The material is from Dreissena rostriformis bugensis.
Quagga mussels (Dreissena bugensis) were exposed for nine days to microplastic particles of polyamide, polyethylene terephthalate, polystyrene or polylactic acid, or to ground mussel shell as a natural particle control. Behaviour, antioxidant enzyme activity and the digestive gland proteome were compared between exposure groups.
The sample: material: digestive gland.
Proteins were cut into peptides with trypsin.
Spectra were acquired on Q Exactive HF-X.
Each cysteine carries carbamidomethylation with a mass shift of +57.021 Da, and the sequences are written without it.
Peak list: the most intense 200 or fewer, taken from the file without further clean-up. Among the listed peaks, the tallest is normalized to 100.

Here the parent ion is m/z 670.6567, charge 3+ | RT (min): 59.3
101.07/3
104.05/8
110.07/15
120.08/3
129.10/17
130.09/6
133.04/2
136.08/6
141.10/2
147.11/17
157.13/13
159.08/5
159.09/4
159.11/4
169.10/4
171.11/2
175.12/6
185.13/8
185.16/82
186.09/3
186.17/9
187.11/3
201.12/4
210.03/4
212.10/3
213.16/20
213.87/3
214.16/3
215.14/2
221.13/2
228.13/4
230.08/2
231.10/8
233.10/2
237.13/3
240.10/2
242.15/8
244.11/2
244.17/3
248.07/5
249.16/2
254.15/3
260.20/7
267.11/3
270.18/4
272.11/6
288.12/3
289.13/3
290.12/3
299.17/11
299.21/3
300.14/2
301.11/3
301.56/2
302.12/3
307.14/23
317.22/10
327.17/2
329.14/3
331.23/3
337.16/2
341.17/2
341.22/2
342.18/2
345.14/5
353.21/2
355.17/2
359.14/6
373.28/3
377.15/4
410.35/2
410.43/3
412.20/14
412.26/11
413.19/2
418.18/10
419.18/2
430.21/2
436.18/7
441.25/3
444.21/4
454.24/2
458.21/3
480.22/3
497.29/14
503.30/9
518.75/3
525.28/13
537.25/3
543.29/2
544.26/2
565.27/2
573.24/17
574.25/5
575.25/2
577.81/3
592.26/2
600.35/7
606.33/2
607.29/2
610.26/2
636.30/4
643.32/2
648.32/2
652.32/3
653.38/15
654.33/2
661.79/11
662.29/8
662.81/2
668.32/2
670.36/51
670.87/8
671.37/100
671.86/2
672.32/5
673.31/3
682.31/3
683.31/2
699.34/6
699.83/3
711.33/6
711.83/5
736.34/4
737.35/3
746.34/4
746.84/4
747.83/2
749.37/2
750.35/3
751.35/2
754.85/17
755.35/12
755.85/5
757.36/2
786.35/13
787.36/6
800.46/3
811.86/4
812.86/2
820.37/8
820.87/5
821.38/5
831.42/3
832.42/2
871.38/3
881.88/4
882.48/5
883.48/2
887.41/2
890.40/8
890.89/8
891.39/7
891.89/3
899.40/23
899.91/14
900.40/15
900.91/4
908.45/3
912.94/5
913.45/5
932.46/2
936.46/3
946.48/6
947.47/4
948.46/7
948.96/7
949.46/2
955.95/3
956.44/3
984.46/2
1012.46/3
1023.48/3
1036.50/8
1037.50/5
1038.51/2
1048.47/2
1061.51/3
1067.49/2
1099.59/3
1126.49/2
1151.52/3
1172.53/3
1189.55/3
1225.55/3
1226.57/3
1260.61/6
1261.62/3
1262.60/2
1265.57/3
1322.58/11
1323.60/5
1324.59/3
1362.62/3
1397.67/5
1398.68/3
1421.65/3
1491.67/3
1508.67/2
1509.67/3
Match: VIGTMSVGNDHINVHECK (0.99)
Modified residues: only the fixed ones | Formula: C83H136N26O28S2 | Intensity explained: 42% | Bond coverage: 16 of 17 | From protein: Glyoxylate reductase/hydroxypyruvate reductase (DPMN_168423, A0A9D4F1R7) | Neutral mass: 2008.948 Da | Residues whose order the peaks leave open: H11-I12
What each peak is: imm(M) 104.05 | imm(H) 110.07 | y1-H2O 129.10 | y1-NH3 130.09 | imm(C(cam)) 133.04 | y1 147.11 | int GT 159.08 | int SV-CO 159.11 | int SV-H2O 169.10 | int IG 171.11 | a2 185.16 | a2 iso1 186.17 | int SV 187.11 | b2 213.16 | b2 iso1 214.16 | int IN 228.13 | int ND 230.08 | int TM 233.10 | int VH 237.13 | int HE 267.11 | b3 270.18 | y2-H2O 289.13 | y2-NH3 290.12 | y2 307.14 | b4-H2O 353.21 | int GTMS 377.15 | y3-H2O 418.18 | y3-H2O iso1 419.18 | y3 436.18 | int NDHI 480.22 | y8++ 518.75 | y4 573.24 | y4 iso1 574.25 | y4 iso2 575.25 | y11++ 661.79 | y11++ iso1 662.29 | y5 672.32 | y12++ 711.33 | y12++ iso1 711.83 | y13-NH3++ 746.34 | y13-NH3++ iso1 746.84 | y13++ 754.85 | y13++ iso1 755.35 | y13++ iso2 755.85 | y6 786.35 | y6 iso1 787.36 | y14-NH3++ 811.86 | y14++ 820.37 | y14++ iso1 820.87 | y16-H2O++ 890.40 | y16-H2O++ iso1 890.89 | y16-H2O++ iso2 891.39 | y16-H2O++ iso3 891.89 | y16++ 899.40 | y17++ 955.95 | y8 1036.50 | y8 iso1 1037.50 | y8 iso2 1038.51 | y9 1151.52 | y10 1265.57 | y11 1322.58 | y12 1421.65 | y13-NH3 1491.67 | y13 1508.67 | y13 iso1 1509.67